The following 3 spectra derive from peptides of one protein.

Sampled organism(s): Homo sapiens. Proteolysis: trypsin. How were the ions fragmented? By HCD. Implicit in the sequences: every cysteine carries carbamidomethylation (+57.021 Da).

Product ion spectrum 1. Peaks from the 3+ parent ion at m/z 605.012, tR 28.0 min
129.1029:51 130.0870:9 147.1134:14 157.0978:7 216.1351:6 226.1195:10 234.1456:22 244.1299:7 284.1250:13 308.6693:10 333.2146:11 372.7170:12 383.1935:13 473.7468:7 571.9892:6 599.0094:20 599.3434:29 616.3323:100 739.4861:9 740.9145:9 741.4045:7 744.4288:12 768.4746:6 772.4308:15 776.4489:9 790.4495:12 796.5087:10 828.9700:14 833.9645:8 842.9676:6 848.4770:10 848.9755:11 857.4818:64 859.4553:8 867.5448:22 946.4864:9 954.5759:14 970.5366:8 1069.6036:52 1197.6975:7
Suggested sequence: VGIVRLTGASDKPGEVSK
Reliability: confident
Also possible: none close
Peaks accounted for:
a2 129.1029
y1-NH3 130.0870
y1 147.1134
b2 157.0978
y2-H2O 216.1351
y2 234.1456
int(DK) 244.1299
int(PGE) 284.1250
y6++ 308.6693
y3 333.2146
y7++ 372.7170
int(PGEV) 383.1935
y9++ 473.7468
y17+++ 571.9892
precursor-H2O+++ 599.0094
precursor-H2O+++ 13C 599.3434
y6 616.3323
b7 739.4861
b15++ 740.9145
y7 744.4288
y15++ 772.4308
b16++ 790.4495
b8 796.5087
y16++ 828.9700
b17++ 833.9645
y17-H2O++ 848.4770
y17-NH3++ 848.9755
y17++ 857.4818
y8 859.4553
b9 867.5448
y9 946.4864
b10 954.5759
b11 1069.6036
b12 1197.6975

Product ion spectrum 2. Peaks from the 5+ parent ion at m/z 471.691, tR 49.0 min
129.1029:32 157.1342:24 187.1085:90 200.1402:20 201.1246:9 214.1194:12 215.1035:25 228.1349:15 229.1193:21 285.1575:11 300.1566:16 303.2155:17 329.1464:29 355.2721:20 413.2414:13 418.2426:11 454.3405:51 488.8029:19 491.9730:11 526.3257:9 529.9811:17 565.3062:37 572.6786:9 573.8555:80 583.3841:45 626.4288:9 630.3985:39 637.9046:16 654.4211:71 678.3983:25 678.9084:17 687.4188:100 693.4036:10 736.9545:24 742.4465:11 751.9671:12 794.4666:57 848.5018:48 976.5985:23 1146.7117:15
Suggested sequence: KLLVEALDVNIGIKGLIFDRK
Reliability: confident
Also possible: none close
Peaks accounted for:
y1-H2O 129.1029
int(DV-CO) 187.1085
int(NI-CO) 200.1402
int(VE-CO) 201.1246
int(VN) 214.1194
int(DV) 215.1035
int(NI) 228.1349
int(VE) 229.1193
int(NIG) 285.1575
int(VEA) 300.1566
y2 303.2155
int(DVN) 329.1464
b3 355.2721
int(LVEA) 413.2414
y3 418.2426
b4 454.3405
y8++ 488.8029
y14+++ 529.9811
y4 565.3062
y10++ 573.8555
b5 583.3841
a6 626.4288
y11++ 630.3985
b6 654.4211
y5 678.3983
y12-NH3++ 678.9084
y12++ 687.4188
y13++ 736.9545
y14++ 794.4666
y7 848.5018
y8 976.5985
y10 1146.7117

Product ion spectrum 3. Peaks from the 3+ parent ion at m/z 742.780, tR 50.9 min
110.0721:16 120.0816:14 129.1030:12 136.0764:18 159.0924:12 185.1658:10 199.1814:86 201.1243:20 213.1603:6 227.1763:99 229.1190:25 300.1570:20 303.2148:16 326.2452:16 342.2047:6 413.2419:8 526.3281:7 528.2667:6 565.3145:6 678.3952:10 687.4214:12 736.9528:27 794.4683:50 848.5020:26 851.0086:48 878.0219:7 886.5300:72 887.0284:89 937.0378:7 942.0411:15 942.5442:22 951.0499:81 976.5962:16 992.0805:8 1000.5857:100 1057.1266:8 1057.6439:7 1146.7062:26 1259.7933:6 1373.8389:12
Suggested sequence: LLVEALDVNIGIKGLIFDRK
Reliability: confident
Also possible: none close
Peaks accounted for:
imm(F) 120.0816
y1-H2O 129.1030
int(LV-CO) 185.1658
a2 199.1814
int(VE-CO) 201.1243
int(LV) 213.1603
b2 227.1763
int(VE) 229.1190
int(VEA) 300.1570
y2 303.2148
b3 326.2452
int(LVE) 342.2047
int(LVEA) 413.2419
b5 526.3281
y4 565.3145
y5 678.3952
y12++ 687.4214
y13++ 736.9528
y14++ 794.4683
y7 848.5020
y15++ 851.0086
y16-NH3++ 878.0219
y16++ 886.5300
y16++ 13C 887.0284
y17-H2O++ 942.0411
y17-NH3++ 942.5442
y17++ 951.0499
y8 976.5962
y18-NH3++ 992.0805
y18++ 1000.5857
y19++ 1057.1266
y10 1146.7062
y11 1259.7933
y12 1373.8389

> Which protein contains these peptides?
Gamma-butyrobetaine dioxygenase (BBOX1, O75936).

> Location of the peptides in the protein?
KLLVEALDVNIGIKGLIFDRK (52-72), LLVEALDVNIGIKGLIFDRK (53-72), VGIVRLTGASDKPGEVSK (147-164).

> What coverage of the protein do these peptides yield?
39 of 387 residues; coverage 10%.